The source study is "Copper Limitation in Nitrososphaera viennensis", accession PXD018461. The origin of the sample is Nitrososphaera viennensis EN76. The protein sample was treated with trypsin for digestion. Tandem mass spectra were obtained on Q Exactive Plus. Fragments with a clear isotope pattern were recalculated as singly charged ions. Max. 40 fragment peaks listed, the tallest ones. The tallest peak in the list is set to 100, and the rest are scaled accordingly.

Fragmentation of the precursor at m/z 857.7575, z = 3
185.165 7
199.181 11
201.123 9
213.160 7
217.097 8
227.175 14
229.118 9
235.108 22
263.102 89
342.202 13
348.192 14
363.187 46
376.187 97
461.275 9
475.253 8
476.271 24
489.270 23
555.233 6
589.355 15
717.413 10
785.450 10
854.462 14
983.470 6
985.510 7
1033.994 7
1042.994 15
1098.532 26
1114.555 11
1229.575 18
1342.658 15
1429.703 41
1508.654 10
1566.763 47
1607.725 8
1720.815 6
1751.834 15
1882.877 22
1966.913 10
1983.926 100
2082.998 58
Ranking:
1) FDILVTMNAHSLDEMHQLISEK (confidence 99%)
Elemental formula: C112H179N29O36S2 | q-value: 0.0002 | Protein: Putative transcriptional regulator, AsnC family (NVIE_024360, A0A060HT92) | Position in protein: 102-123 | Protein's organism: Nitrososphaera viennensis | Observed mass: 2570.251 Da | Order not fixed by the main ion series: F1-D2, N8-A9, S11-D13, M15-H16, S20-K22
Interpreted peaks:
| m/z | ion |
|---|---|
| 363.19 | y3 +SEK |
| 476.27 | y4 +I |
| 589.36 | y5 +L |
| 717.41 | y6 +Q |
| 985.51 | y8 +MH |
| 1114.56 | y9 +E |
| 1429.70 | y12 +SLD |
| 1566.76 | y13 +H |
| 1751.83 | y15 +NA |
| 1882.88 | y16 +M |
| 1983.93 | y17 +T |
| 2083.00 | y18 +V |
| 1098.53 | y19²⁺ +L |
| 263.10 | b2 +FD |
| 376.19 | b3 +I |
| 489.27 | b4 +L |
| 1966.91 | y17-NH3 |
| 235.11 | a2 |
| 348.19 | a3 |
| 461.28 | a4 |
| 185.17 | int. LV-CO |
| 199.18 | int. IL-CO |
| 201.12 | int. VT |
| 213.16 | int. LV |
| 227.18 | int. IL |
| 229.12 | int. DI |
| 342.20 | int. DIL |